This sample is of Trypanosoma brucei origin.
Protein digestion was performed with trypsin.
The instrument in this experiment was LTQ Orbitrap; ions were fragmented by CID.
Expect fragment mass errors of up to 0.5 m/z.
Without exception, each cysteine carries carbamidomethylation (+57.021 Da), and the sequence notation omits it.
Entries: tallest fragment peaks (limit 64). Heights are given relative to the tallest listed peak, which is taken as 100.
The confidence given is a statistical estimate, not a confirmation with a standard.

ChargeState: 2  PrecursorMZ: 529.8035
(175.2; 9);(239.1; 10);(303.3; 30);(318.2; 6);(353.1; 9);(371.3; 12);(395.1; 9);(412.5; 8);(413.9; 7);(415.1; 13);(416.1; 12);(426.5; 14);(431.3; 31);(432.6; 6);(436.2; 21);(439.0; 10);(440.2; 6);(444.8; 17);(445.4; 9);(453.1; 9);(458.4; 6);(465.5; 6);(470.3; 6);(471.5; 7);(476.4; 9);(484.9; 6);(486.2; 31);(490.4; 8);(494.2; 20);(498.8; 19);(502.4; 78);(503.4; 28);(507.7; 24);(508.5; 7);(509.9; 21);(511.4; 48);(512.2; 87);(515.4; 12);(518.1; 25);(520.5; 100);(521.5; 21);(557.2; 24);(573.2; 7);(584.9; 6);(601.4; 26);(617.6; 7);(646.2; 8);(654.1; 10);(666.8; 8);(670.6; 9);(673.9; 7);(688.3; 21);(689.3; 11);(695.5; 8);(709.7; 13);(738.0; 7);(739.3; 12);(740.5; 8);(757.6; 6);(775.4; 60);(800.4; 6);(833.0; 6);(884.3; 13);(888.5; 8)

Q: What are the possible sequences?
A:
1. KELDAAQRK	highly likely, 95%

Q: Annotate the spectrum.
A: 303.3 (y2), 431.3 (y3), 502.4 (y4), 688.3 (y6), 371.3 (b3), 486.2 (b4), 557.2 (b5), 353.1 (b3-H2O), 739.3 (b7-NH3), 520.5 (p-H2O++), 503.4 (y4 isotope), 689.3 (y6 isotope)

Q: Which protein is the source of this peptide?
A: Radial spoke protein 3, putative (Tb11.47.0034, Q387D7), residues 94 to 102.

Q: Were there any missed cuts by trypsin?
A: No cut occurred after K1 and R8, so the count is 2.

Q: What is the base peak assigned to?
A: The ion p-H2O++ accounts for m/z 520.5: the whole peptide after loss of water.

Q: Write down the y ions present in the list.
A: y2, y3, y4 and y6.